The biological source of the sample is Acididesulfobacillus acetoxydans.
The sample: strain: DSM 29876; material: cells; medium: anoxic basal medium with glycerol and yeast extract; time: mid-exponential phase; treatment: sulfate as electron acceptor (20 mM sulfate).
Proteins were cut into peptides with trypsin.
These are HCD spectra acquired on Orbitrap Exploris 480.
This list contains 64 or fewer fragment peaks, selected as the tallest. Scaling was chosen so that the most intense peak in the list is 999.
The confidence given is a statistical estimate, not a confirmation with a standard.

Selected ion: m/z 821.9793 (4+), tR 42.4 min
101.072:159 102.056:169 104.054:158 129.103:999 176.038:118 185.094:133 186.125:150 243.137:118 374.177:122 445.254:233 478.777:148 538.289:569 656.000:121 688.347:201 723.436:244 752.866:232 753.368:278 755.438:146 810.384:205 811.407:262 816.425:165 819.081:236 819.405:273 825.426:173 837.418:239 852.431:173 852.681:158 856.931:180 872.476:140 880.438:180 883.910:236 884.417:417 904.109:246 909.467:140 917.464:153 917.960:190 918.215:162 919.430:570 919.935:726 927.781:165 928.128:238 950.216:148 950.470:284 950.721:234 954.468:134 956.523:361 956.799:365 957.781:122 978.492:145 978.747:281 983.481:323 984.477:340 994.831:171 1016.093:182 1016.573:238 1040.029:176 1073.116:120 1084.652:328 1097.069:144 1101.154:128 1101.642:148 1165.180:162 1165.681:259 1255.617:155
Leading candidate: TGRIVEVPVGEALIGRVVNALGQPIDGKGEIK (0.60) / something unlisted (0.40)
Measured neutral mass: 3283.888 Da
Peak annotations: y1-H2O (129.103); y9 (956.523); b23++ isotope (1165.681); b20++ (1016.093); immonium E (102.056); b23++ (1165.180); immonium Q (101.072); y9++ (478.777); b7 (755.438); b22++ (1101.154)